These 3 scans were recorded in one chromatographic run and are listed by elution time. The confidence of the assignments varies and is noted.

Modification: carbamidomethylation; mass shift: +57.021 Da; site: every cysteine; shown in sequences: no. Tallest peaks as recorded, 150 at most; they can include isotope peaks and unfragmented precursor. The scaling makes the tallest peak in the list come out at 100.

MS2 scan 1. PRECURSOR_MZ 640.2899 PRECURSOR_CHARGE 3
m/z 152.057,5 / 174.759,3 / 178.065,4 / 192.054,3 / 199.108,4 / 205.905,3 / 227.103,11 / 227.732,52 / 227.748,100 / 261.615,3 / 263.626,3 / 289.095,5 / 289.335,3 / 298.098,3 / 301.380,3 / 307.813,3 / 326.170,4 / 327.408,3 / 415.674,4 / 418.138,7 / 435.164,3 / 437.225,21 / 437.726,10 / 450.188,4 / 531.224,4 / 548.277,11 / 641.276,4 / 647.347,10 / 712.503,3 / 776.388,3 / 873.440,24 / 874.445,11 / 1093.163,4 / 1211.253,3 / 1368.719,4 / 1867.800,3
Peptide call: CQEIQNGSEPEVSASQR [90%]
Intensity explained: 32%; Cleavages seen: 7 of 16; Residues the ladder does not order: C1-Q2, Q5-E9, S13-R17
Interpreted peaks: y5 = 548.277 | y6 = 647.347 | y7 = 776.388 | y8 = 873.440 | y8^2 = 437.225 | b2 = 289.095 | b3 = 418.138 | b4 = 531.224 | internal PEV = 326.170 | y8^2 iso1 = 437.726 | y8 iso1 = 874.445

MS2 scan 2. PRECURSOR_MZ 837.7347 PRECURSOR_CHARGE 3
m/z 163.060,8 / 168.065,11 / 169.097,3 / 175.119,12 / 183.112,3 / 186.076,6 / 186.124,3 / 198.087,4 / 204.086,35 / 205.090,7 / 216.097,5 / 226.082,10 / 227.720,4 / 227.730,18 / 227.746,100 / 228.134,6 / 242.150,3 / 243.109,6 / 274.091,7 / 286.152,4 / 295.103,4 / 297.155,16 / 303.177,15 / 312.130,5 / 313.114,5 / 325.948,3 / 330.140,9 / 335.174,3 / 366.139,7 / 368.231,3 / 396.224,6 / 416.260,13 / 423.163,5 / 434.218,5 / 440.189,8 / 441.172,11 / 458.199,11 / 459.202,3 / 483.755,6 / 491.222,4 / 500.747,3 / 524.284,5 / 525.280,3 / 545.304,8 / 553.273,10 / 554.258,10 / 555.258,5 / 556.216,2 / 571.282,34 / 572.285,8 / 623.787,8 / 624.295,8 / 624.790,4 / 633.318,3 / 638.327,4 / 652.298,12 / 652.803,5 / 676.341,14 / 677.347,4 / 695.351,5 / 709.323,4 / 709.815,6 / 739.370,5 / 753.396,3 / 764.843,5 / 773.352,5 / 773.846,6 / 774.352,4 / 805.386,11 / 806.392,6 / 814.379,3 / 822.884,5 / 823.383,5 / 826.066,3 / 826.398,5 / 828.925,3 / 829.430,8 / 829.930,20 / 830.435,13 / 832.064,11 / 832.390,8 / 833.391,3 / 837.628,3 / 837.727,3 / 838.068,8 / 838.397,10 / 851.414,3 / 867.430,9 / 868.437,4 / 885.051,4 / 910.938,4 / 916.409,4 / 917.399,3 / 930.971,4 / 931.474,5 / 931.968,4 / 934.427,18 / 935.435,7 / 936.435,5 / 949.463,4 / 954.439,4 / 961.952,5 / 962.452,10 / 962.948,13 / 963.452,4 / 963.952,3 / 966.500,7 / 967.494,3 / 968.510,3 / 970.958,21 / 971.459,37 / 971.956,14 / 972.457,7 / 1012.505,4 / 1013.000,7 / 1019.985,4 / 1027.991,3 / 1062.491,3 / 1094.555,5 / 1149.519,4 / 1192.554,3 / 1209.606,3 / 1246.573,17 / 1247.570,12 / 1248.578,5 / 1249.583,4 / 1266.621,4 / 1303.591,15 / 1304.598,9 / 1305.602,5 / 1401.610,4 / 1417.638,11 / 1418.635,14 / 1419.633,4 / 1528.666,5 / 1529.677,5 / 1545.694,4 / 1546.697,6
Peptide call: QNSQLPAQVQNGPSQEEMEIQR [99%]
Intensity explained: 61%; Cleavages seen: 19 of 21; Residues the ladder does not order: Q1-N2, P6-A7
Interpreted peaks: y1 = 175.119 | y2 = 303.177 | y3 = 416.260 | y4 = 545.304 | y5 = 676.341 | y6 = 805.386 | y7 = 934.427 | y8 = 1062.491 | y9 = 1149.519 | y10 = 1246.573 | y10^2 = 623.787 | y11 = 1303.591 | y11^2 = 652.298 | y12 = 1417.638 | y12^2 = 709.323 | y13 = 1545.694 | y13^2 = 773.352 | y14^2 = 822.884 | y17^2 = 970.958 | b2 = 243.109 | b3 = 330.140 | b4 = 458.199 | b5 = 571.282 | b7 = 739.370 | b8 = 867.430 | b9 = 966.500 | b10 = 1094.555 | y2-NH3 = 286.152 | y7-H2O = 916.409 | y7-NH3 = 917.399 | y13-NH3 = 1528.666 | y13-NH3^2 = 764.843 | y14-NH3^2 = 814.379 | y17-H2O^2 = 961.952 | y17-NH3^2 = 962.452 | b2-NH3 = 226.082 | b3-H2O = 312.130 | b3-NH3 = 313.114 | b4-H2O = 440.189 | b4-NH3 = 441.172 | b5-H2O = 553.273 | b5-NH3 = 554.258 | b9-NH3 = 949.463 | precursor-NH3^3 = 832.064 | precursor^3 = 837.727 | internal PA = 169.097 | internal SQ-H2O = 198.087 | internal SQ = 216.097 | internal QV = 228.134 | internal QL = 242.150 | internal PAQ = 297.155 | internal PAQV = 396.224 | internal PAQVQ = 524.284 | internal PAQVQN = 638.327 | b4 iso1 = 459.202 | b5-NH3 iso1 = 555.258 | b5 iso1 = 572.285 | y11^2 iso1 = 652.803 | y5 iso1 = 677.347 | y6 iso1 = 806.392 | y14^2 iso1 = 823.383 | precursor^3 iso1 = 838.068 | precursor^3 iso2 = 838.397 | b8 iso1 = 868.437 | y7 iso1 = 935.435 | y7 iso2 = 936.435 | y17-NH3^2 iso1 = 962.948 | y17-NH3^2 iso2 = 963.452 | y17-NH3^2 iso3 = 963.952 | y17^2 iso1 = 971.459 | y17^2 iso2 = 971.956 | y17^2 iso3 = 972.457 | y10 iso1 = 1247.570 | y10 iso2 = 1248.578 | y10 iso3 = 1249.583 | y11 iso1 = 1304.598 | y11 iso2 = 1305.602 | y12 iso1 = 1418.635 | y12 iso2 = 1419.633 | y13-NH3 iso1 = 1529.677 | y13 iso1 = 1546.697

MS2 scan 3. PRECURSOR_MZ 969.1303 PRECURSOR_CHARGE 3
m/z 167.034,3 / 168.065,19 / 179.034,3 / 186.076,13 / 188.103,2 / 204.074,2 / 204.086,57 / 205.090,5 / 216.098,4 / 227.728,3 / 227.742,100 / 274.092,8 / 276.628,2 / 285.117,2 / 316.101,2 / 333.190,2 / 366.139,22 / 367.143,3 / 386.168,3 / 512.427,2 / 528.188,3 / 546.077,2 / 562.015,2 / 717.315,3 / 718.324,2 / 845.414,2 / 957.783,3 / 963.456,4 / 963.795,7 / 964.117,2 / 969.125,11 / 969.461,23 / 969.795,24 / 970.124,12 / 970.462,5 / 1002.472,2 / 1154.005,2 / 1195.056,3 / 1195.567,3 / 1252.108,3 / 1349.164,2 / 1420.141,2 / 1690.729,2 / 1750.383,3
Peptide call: NTSTINNGTQQQAQSMAATIKPGDDWK [60%]
Interpreted peaks: y2 = 333.190 | y6 = 717.315 | y7 = 845.414 | y22^2 = 1195.056 | b2 = 216.098 | b3-H2O = 285.117 | b4-H2O = 386.168 | a2 = 188.103 | precursor-NH3^3 = 963.456 | precursor^3 = 969.125 | y6 iso1 = 718.324 | precursor-NH3^3 iso1 = 963.795 | precursor^3 iso1 = 969.461 | precursor^3 iso2 = 969.795 | precursor^3 iso3 = 970.124 | y22^2 iso1 = 1195.567

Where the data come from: Digestion: trypsin. Dissociation method: HCD.